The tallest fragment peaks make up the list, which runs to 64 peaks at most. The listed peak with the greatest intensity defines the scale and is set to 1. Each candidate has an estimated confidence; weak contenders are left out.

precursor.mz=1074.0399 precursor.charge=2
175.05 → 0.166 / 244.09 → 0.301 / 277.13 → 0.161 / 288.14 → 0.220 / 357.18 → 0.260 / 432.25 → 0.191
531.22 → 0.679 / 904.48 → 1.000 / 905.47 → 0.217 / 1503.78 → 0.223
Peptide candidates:
  (+43.01)-MLNEIGSVENIPDFIEGVK	40%
Observed mass: 2146.065 Da
Labelled peaks:
y(4) 432.25
y(8) 904.48
y(14) 1503.78
b(1) 175.05
b(2) 288.14
b(4) 531.22
internal-NE 244.09
internal-LNE 357.18

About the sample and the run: The proteins underwent trypsin digestion. MS instrument: Q Exactive.